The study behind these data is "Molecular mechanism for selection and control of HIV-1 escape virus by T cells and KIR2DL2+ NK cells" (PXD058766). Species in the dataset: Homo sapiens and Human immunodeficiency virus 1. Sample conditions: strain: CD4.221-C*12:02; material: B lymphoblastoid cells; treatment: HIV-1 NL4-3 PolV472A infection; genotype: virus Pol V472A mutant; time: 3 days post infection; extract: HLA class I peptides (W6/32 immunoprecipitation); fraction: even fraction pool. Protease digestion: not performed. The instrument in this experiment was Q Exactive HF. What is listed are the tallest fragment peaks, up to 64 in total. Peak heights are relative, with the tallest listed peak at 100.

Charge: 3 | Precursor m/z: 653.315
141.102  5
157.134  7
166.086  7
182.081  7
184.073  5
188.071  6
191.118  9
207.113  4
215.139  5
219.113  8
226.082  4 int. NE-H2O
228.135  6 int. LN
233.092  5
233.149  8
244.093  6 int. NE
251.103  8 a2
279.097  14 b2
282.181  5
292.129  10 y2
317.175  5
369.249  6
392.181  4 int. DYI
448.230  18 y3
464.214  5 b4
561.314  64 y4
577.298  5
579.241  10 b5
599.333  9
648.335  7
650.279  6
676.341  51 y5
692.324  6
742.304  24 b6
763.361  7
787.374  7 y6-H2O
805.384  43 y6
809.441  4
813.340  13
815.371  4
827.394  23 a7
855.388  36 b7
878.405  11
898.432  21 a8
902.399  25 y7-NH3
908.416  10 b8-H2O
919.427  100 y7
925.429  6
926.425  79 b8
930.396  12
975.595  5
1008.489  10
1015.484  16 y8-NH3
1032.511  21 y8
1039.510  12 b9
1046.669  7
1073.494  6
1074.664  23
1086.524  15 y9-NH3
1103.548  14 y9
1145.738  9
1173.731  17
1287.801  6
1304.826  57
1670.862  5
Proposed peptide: YDGKDYIALNEDLRSW (0.50); else YDGKDYLALNEDLRSW (0.50)
The sequence fits with Ile and with Leu.
Measured neutral mass: 1956.923 Da